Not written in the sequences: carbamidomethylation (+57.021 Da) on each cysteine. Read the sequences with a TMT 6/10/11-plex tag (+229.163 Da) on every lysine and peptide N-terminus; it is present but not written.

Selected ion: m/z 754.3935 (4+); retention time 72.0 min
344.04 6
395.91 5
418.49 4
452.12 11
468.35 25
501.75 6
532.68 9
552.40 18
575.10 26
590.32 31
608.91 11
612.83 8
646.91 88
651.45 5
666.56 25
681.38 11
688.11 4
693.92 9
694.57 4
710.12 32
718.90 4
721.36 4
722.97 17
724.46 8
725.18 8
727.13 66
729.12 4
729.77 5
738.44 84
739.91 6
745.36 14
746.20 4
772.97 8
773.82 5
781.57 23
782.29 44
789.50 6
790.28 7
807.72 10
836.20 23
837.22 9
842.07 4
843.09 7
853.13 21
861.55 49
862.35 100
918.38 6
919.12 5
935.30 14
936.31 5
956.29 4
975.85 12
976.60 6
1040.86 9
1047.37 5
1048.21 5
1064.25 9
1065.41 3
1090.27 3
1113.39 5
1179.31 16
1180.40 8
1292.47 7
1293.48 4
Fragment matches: 790.28 y5, 452.12 y6++ +I, 501.75 y7++ +V, 552.40 y8++ +T, 608.91 y9++ +L, 710.12 y11++ +SD, 738.44 y12++ +G, 782.29 y13++ +S, 862.35 y14++ +C, 575.10 y14+++, 612.83 y15+++ +I, 975.85 y16++ +D, 1040.86 y17++ +E, 693.92 y17+++, 727.13 y18+++ +V, 722.97 b4, 836.20 b5 +I, 935.30 b6 +V, 1064.25 b7 +E, 532.68 b7++, 1179.31 b8 +D, 590.32 b8++, 1292.47 b9 +I, 646.91 b9++, 956.29 b15++, 837.22 b5 13C, 936.31 b6 13C, 1065.41 b7 13C, 1180.40 b8 13C, 1293.48 b9 13C
Sequences that fit:
1) ENSYIVEDICSGSDLTVINSGRK, probability 0.99
Theoretical neutral mass: 3013.5432 Da
Bond coverage: 14 of 22
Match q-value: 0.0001
From protein: Phospholipid phosphatase-related protein type 4 (Plppr4, Q7TME0)
Location: 225-247
Neutral mass: 3013.545 Da

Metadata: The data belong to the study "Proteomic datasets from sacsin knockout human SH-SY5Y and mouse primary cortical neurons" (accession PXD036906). Species of origin: Mus musculus. Cleaved with trypsin. Peptide fragmentation: CID. Fragment m/z values are accurate only to about 0.5.